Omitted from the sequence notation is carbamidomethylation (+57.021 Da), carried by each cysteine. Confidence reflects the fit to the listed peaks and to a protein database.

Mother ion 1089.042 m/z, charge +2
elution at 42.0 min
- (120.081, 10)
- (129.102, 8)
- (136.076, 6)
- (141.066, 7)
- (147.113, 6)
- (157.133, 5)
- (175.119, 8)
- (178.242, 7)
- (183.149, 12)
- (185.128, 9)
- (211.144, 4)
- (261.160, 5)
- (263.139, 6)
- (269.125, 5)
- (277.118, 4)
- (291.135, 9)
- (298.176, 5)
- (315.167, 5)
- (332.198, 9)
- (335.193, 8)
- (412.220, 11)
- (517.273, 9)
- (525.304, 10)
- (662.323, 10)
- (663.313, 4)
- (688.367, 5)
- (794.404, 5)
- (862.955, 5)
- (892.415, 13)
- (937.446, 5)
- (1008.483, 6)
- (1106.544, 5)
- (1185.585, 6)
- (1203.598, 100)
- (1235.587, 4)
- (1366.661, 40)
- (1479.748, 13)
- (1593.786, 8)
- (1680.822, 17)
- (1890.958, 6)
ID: GTQPISNLYPTITEATNSNR
Match probability: 0.99
Also possible: none close
Elemental formula: C92H149N27O34 | Monoisotopic mass: 2176.0760 Da | Bond coverage: 10 of 19 | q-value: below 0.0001 | Stretches of unproven order: G1-Q3, P4-I5, T11-I12, T13-E14, A15-N19
What each peak is: 175.119 = y1+, 662.323 = y6+, 892.415 = y8+, 1106.544 = y10+, 1203.598 = y11+, 1366.661 = y12+, 1479.748 = y13+, 1593.786 = y14+, 1680.822 = y15+, 1890.958 = y17+, 1185.585 = y11-H2O+, 141.066 = b2-H2O+, 269.125 = b3-H2O+, 794.404 = b8-NH3+, 183.149 = int(PI-CO), 211.144 = int(PI), 298.176 = int(PIS), 315.167 = int(ISN), 412.220 = int(PISN), 525.304 = int(PISNL), 688.367 = int(PISNLY), 136.076 = Imm-Y

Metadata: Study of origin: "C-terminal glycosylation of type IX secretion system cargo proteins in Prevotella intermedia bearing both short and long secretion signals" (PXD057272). The sample under study is from Prevotella intermedia ATCC 25611 = DSM 20706. Cleavage enzyme: trypsin. Acquisition was done on Orbitrap Fusion Lumos.